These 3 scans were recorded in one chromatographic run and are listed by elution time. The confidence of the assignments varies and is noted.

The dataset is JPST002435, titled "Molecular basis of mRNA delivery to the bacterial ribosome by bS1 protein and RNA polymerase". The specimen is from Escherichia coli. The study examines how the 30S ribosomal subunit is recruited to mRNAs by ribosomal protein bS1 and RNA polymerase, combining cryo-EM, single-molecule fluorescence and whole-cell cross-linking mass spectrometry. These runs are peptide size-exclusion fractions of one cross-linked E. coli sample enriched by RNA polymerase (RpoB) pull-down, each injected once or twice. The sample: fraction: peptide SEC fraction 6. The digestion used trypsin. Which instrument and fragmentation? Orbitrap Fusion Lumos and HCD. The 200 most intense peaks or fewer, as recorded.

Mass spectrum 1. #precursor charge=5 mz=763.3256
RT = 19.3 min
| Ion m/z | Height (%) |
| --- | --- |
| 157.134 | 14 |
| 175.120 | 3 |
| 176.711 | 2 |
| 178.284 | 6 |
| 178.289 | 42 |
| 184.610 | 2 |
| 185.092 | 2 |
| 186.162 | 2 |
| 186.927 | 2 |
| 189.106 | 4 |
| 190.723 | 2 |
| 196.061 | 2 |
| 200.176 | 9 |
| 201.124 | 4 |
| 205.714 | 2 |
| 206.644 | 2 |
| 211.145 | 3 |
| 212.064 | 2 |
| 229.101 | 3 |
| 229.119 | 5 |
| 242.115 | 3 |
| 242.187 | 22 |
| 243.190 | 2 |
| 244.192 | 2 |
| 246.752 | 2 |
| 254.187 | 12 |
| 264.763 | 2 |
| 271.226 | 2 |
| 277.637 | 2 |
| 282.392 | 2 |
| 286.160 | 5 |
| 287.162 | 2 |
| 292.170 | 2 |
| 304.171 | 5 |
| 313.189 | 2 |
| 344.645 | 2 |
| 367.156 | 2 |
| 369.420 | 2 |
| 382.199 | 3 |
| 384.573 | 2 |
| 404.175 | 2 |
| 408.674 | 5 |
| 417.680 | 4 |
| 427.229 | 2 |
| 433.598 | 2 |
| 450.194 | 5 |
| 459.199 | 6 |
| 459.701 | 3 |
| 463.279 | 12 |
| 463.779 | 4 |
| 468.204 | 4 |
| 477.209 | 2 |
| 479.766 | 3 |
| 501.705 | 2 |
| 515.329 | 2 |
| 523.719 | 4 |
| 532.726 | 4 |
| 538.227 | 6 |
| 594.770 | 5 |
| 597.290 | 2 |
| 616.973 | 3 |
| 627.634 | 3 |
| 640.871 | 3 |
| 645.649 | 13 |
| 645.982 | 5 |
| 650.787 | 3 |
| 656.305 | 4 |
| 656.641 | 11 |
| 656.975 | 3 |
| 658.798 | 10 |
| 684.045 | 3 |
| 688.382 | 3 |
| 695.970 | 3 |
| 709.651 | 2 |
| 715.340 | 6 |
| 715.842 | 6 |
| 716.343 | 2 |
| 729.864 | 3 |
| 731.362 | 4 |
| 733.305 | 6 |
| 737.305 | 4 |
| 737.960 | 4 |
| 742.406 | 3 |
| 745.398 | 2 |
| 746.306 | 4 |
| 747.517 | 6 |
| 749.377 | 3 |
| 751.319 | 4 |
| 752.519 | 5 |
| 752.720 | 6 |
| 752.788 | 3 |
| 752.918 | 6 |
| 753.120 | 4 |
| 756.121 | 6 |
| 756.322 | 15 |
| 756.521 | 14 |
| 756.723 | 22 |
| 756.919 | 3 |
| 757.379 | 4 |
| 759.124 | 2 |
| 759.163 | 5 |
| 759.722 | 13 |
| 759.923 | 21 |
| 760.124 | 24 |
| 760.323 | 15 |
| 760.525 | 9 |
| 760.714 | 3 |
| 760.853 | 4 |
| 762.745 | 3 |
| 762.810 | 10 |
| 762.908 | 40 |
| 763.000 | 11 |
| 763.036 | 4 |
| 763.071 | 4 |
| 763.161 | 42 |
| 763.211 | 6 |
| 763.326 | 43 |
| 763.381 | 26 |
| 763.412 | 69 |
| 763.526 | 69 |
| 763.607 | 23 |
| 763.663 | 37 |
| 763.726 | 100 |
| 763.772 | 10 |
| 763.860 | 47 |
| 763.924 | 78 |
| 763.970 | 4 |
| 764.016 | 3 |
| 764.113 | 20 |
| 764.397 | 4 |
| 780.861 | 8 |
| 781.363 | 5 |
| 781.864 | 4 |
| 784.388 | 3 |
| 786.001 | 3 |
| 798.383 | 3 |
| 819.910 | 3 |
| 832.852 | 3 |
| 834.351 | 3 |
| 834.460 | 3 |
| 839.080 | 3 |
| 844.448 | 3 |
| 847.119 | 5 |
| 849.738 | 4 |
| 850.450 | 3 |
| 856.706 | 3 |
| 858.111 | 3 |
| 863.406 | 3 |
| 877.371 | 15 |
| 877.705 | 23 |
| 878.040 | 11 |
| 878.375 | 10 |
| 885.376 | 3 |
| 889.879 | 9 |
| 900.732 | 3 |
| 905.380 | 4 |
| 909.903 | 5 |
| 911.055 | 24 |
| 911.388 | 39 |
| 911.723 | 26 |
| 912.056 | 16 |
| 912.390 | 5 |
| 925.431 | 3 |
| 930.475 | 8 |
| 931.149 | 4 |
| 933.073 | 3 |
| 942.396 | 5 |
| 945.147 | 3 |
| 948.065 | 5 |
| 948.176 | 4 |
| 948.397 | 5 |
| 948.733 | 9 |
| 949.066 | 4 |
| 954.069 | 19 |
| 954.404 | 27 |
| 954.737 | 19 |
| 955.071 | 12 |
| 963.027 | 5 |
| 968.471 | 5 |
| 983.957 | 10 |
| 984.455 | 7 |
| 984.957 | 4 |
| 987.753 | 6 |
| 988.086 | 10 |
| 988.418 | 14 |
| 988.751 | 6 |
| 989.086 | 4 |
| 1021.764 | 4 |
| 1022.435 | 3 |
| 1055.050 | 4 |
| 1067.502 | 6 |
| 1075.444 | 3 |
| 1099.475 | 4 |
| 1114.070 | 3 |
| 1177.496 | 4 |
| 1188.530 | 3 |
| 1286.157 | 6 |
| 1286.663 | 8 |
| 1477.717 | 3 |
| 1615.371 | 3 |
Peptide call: EQGHQGNTTETGGYHYSM[+15.9949]EEMLQLGQHC[+57.0215]SMAER
Confidence in the match: very likely, 85%
Alternatives: anything else, long shot, 15%
Mods: oxidation on M18 and carbamidomethylation on C28
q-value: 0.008
Peak labels: 175.120: y1; 367.156: b7-18(2+); 417.680: b8-18(2+); 427.229: internal QLGQ; 468.204: b9-18(2+); 477.209: b9(2+); 532.726: b10-18(2+); 538.227: y9(2+); 594.770: y10(2+); 658.798: y11(2+); 715.340: y12(2+); 715.842: y12(2+) isotope; 716.343: y12(2+) 2nd isotope; 733.305: b7-18; 751.319: b7; 759.722: precursor-18(5+); 759.923: precursor-17(5+); 760.124: precursor-17(5+) isotope; 760.323: precursor-17(5+) 2nd isotope; 760.525: precursor-17(5+) 3rd isotope; 763.326: precursor(5+); 763.526: precursor(5+) isotope; 763.726: precursor(5+) 2nd isotope; 763.924: precursor(5+) 3rd isotope; 780.861: y13(2+); 781.363: y13(2+) isotope; 781.864: y13(2+) 2nd isotope; 834.351: b8-18; 877.371: y22(3+); 877.705: y22(3+) isotope; 878.040: y22(3+) 2nd isotope; 878.375: y22(3+) 3rd isotope; 909.903: y15(2+); 911.055: y23(3+); 911.388: y23(3+) isotope; 911.723: y23(3+) 2nd isotope; 912.056: y23(3+) 3rd isotope; 954.069: y24(3+); 954.404: y24(3+) isotope; 954.737: y24(3+) 2nd isotope; 955.071: y24(3+) 3rd isotope; 987.753: y25(3+); 988.086: y25(3+) isotope; 988.418: y25(3+) 2nd isotope; 988.751: y25(3+) 3rd isotope; 1075.444: y9; 1099.475: y18-18(2+); 1188.530: y10

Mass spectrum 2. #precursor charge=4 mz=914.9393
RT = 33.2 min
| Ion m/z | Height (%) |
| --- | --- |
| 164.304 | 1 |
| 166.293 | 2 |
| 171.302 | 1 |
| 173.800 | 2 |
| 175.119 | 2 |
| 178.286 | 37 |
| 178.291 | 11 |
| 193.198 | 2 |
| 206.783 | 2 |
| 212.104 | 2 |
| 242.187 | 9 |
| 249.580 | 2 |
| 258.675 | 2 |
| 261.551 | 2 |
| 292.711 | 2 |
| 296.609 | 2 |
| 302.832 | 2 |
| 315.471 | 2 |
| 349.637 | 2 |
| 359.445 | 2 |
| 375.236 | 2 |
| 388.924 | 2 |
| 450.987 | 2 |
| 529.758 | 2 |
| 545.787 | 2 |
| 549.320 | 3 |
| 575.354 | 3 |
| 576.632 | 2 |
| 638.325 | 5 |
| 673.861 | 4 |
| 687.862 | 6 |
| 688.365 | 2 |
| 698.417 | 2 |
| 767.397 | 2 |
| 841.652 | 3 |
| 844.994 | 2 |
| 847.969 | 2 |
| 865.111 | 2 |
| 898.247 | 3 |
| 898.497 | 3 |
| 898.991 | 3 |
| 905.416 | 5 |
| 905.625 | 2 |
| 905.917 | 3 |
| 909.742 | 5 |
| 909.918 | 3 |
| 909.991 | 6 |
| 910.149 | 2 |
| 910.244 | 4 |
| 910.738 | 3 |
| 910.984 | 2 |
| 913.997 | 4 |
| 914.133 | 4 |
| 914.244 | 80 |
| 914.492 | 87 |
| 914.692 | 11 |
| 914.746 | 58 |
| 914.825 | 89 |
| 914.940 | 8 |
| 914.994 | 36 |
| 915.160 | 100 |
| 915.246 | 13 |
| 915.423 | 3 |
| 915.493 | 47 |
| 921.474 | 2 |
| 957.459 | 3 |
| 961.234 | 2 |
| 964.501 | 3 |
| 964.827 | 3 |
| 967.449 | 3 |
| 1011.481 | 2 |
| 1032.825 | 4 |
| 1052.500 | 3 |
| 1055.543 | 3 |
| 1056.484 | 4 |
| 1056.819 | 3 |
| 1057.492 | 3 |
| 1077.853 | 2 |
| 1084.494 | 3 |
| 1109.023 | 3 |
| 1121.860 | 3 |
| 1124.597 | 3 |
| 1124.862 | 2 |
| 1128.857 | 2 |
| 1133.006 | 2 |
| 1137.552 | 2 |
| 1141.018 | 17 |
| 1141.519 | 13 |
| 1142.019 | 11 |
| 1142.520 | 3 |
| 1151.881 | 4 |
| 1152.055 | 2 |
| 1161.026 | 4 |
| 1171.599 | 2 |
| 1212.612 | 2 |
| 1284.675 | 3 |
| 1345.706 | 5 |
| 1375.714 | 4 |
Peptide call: ALHEANAVGQVAGGVPAMC[+57.0215]DGVTQGQDGM[+15.9949]ELSLLSR isolated at M+2
Confidence in the match: toss-up, 40%
Alternatives: ALHEANAVGQVAGGVPAM[+15.9949]C[+57.0215]DGVTQGQDGMELSLLSR isolated at M+2, long shot, 15%; anything else, toss-up, 45%
Localization is not certain.
Peak labels, taking the likeliest candidate: 175.119: y1; 375.236: y3; 545.787: b11(2+); 575.354: y5; 638.325: b14(2+); 687.862: b15(2+); 688.365: b15(2+) isotope; 1109.023: y21-64(2+); 1141.018: y21(2+); 1141.519: y21(2+) isotope; 1142.019: y21(2+) 2nd isotope; 1142.520: y21(2+) 3rd isotope

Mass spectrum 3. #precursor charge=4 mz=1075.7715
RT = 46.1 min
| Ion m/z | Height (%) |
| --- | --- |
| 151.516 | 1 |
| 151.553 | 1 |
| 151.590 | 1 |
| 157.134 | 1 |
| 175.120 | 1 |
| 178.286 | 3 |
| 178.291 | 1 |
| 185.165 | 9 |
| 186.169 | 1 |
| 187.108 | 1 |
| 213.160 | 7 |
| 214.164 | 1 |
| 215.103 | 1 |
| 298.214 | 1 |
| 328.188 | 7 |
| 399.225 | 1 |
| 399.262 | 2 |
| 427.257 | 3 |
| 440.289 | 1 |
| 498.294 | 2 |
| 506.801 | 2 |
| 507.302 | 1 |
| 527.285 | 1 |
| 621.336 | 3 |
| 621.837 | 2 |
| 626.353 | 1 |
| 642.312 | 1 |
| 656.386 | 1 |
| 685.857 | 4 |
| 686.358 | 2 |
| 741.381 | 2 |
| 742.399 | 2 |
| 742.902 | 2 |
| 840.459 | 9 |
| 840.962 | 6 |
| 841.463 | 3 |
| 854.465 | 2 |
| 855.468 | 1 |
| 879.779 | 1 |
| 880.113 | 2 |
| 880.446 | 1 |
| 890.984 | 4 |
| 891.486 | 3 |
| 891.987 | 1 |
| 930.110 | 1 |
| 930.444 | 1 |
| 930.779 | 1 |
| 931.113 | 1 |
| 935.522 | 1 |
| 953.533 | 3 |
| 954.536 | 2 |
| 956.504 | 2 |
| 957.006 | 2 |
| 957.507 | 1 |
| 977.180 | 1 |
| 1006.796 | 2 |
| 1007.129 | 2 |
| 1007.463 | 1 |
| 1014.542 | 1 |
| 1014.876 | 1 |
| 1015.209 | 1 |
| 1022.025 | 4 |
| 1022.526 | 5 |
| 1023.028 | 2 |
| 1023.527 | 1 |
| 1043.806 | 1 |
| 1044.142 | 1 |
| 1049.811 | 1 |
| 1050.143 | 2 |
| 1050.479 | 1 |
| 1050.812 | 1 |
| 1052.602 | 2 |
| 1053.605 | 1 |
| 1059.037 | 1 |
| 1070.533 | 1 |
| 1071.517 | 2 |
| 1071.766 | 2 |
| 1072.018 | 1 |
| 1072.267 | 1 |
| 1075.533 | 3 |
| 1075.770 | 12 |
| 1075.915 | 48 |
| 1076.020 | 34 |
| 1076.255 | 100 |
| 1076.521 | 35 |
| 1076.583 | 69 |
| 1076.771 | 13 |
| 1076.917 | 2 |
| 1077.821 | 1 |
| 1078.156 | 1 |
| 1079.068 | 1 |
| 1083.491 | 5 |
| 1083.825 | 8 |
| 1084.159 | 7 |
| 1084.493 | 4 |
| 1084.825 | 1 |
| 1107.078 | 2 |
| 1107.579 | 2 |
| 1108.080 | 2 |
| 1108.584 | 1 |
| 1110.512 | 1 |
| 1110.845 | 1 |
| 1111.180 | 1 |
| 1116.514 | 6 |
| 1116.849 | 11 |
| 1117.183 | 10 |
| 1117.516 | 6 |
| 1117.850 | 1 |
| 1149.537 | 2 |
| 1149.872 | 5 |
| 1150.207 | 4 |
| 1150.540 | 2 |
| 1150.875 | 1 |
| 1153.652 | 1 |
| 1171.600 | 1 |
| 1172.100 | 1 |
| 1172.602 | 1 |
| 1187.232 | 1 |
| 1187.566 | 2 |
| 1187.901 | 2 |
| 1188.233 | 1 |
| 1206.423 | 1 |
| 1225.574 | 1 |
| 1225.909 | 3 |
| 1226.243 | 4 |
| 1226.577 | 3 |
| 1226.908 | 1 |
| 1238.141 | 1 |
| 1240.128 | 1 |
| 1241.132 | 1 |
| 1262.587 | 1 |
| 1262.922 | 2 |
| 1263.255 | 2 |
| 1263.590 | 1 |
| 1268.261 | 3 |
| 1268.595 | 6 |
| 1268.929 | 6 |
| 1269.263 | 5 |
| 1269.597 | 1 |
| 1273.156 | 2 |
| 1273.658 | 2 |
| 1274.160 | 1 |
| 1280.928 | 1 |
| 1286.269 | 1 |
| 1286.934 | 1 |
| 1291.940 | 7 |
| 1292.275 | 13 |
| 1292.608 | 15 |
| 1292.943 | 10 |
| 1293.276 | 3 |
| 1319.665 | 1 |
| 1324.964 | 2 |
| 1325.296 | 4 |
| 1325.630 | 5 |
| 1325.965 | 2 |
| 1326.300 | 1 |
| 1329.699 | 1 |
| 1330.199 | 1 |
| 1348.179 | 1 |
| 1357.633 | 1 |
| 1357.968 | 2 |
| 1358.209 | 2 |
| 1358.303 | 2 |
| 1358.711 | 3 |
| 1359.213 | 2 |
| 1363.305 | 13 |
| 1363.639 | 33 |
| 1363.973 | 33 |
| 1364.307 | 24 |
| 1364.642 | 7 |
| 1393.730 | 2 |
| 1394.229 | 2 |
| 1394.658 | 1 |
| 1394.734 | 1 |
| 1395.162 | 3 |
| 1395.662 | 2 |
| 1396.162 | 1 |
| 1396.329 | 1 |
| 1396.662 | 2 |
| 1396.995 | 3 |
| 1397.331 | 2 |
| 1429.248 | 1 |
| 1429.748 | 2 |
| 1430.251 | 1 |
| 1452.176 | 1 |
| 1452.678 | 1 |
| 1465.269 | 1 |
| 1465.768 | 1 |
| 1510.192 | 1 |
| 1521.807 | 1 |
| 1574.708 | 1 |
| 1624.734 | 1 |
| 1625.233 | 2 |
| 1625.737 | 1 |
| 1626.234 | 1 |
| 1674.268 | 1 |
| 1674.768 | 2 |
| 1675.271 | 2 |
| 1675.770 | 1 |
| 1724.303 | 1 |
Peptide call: LVDVAQDLVVTEDDC[+47.9847]GTHEGIMMTPVIEGGDVKEPLRDR
Confidence in the match: very likely, 85%
Alternatives: anything else, long shot, 15%
Mods: trioxidation on C15
Peak labels: 175.120: y1; 185.165: a2; 186.169: a2 isotope; 187.108: internal VD-28; 213.160: b2; 214.164: b2 isotope; 215.103: internal VD; 328.188: b3; 399.225: internal VIEG; 399.262: a4; 427.257: b4; 498.294: b5; 506.801: y8(2+); 507.302: y8(2+) isotope; 621.336: y11(2+); 621.837: y11(2+) isotope; 626.353: b6; 656.386: y5; 685.857: y12(2+); 686.358: y12(2+) isotope; 741.381: b7; 742.399: y13(2+); 742.902: y13(2+) isotope; 840.459: y15(2+); 840.962: y15(2+) isotope; 841.463: y15(2+) 2nd isotope; 854.465: b8; 855.468: b8 isotope; 879.779: y24(3+); 880.113: y24(3+) isotope; 880.446: y24(3+) 2nd isotope; 890.984: y16(2+); 891.486: y16(2+) isotope; 891.987: y16(2+) 2nd isotope; 930.110: y25(3+); 930.444: y25(3+) isotope; 930.779: y25(3+) 2nd isotope; 931.113: y25(3+) 3rd isotope; 935.522: b9-18; 953.533: b9; 954.536: b9 isotope; 956.504: y17(2+); 957.006: y17(2+) isotope; 957.507: y17(2+) 2nd isotope; 1006.796: y27(3+); 1007.129: y27(3+) isotope; 1007.463: y27(3+) 2nd isotope; 1022.025: y18(2+); 1022.526: y18(2+) isotope; 1023.028: y18(2+) 2nd isotope; 1023.527: y18(2+) 3rd isotope; 1049.811: y28(3+); 1050.143: y28(3+) isotope; 1050.479: y28(3+) 2nd isotope; 1050.812: y28(3+) 3rd isotope; 1052.602: b10; 1053.605: b10 isotope; 1071.517: precursor-17(4+); 1071.766: precursor-17(4+) isotope; 1072.018: precursor-17(4+) 2nd isotope; 1072.267: precursor-17(4+) 3rd isotope; 1075.770: precursor(4+); 1076.020: precursor(4+) isotope; 1083.491: y29(3+); 1083.825: y29(3+) isotope; 1084.159: y29(3+) 2nd isotope; 1084.493: y29(3+) 3rd isotope; 1107.078: y20(2+); 1107.579: y20(2+) isotope; 1108.080: y20(2+) 2nd isotope; 1108.584: y20(2+) 3rd isotope; 1116.514: y30(3+); 1116.849: y30(3+) isotope; 1117.183: y30(3+) 2nd isotope; 1117.516: y30(3+) 3rd isotope; 1149.537: y31(3+); 1149.872: y31(3+) isotope; 1150.207: y31(3+) 2nd isotope; 1150.540: y31(3+) 3rd isotope; 1153.652: b11; 1171.600: y21(2+); 1172.100: y21(2+) isotope; 1172.602: y21(2+) 2nd isotope; 1187.232: y32(3+); 1187.566: y32(3+) isotope; 1187.901: y32(3+) 2nd isotope; 1188.233: y32(3+) 3rd isotope; 1225.574: y33(3+); 1225.909: y33(3+) isotope; 1226.243: y33(3+) 2nd isotope; 1226.577: y33(3+) 3rd isotope; 1240.128: y22(2+); 1268.261: y34(3+); 1268.595: y34(3+) isotope; 1268.929: y34(3+) 2nd isotope; 1269.263: y34(3+) 3rd isotope; 1291.940: y35(3+); 1292.275: y35(3+) isotope; 1292.608: y35(3+) 2nd isotope; 1292.943: y35(3+) 3rd isotope; 1324.964: y36(3+); 1325.296: y36(3+) isotope; 1325.630: y36(3+) 2nd isotope; 1325.965: y36(3+) 3rd isotope; 1363.305: y37(3+); 1363.639: y37(3+) isotope; 1363.973: y37(3+) 2nd isotope; 1364.307: y37(3+) 3rd isotope; 1394.658: y25(2+); 1395.162: y25(2+) isotope; 1395.662: y25(2+) 2nd isotope; 1396.162: y25(2+) 3rd isotope; 1396.329: y38(3+); 1396.662: y38(3+) isotope; 1396.995: y38(3+) 2nd isotope; 1397.331: y38(3+) 3rd isotope; 1452.176: y26(2+); 1452.678: y26(2+) isotope; 1624.734: y29(2+); 1625.233: y29(2+) isotope; 1625.737: y29(2+) 2nd isotope; 1626.234: y29(2+) 3rd isotope; 1674.268: y30(2+); 1674.768: y30(2+) isotope; 1675.271: y30(2+) 2nd isotope; 1675.770: y30(2+) 3rd isotope